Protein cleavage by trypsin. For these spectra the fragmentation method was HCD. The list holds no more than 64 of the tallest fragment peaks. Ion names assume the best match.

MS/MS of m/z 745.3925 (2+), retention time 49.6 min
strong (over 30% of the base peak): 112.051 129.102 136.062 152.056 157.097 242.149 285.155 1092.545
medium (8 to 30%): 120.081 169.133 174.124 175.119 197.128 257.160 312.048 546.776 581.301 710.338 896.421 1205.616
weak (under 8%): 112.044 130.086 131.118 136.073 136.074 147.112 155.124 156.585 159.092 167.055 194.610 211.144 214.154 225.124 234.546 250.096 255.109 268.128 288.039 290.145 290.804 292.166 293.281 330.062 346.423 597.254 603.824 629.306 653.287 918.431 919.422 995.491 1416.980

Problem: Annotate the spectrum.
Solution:
175.119 → y1
290.145 → y2
581.301 → y4
710.338 → y5
896.421 → y6
995.491 → y7
1092.545 → y8
546.776 → y8^2
1205.616 → y9
157.097 → b1
285.155 → b2
268.128 → b2-NH3
129.102 → a1
257.160 → a2
169.133 → internal PV-CO
197.128 → internal PV
211.144 → internal LP
214.154 → internal QL-CO
242.149 → internal QL
292.166 → internal YK
136.074 → imm. Y
159.092 → imm. W

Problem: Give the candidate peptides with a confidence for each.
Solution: (+43.01)-LQLPVWEYKDR [0.99]

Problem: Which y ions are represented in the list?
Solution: y1, y2, y4, y5, y6, y7, y8 and y9.

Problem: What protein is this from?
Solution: ATP-dependent RNA helicase DHX15 (DHX15, O43143), residues 135 to 145.

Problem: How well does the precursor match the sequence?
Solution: Calculated m/z 745.3935 implies an error of -1.4 ppm.